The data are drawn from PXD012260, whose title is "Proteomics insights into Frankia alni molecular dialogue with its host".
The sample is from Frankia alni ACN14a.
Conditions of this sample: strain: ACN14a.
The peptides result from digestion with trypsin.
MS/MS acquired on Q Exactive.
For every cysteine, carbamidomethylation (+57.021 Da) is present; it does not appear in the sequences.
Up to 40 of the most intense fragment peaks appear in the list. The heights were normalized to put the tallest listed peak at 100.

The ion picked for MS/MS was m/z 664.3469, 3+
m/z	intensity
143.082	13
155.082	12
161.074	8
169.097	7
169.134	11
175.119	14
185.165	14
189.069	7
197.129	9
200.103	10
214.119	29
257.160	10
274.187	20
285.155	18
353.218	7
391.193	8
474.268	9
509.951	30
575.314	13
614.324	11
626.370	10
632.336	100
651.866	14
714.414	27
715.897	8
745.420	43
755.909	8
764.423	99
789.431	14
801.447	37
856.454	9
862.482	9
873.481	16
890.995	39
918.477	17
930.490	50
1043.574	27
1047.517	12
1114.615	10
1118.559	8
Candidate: GMLKPVYEEAQLGTAEVR 0.99
Calculated mass: 1990.0194 Da | Intensity explained: 39% | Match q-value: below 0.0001 | Species: Frankia alni | Observed mass: 1990.019 Da | Stretches of unproven order: G1-M2, L3-V6, A15-E16
Peaks accounted for:
a2: 161.07
y1: 175.12
b2: 189.07
y2-NH3: 257.16
y2: 274.19
y4: 474.27
y5: 575.31
y6-H2O: 614.32
b6: 626.37
y6: 632.34
y7: 745.42
b7: 789.43
y8-NH3: 856.45
y8: 873.48
b8: 918.48
b9: 1047.52
b10: 1118.56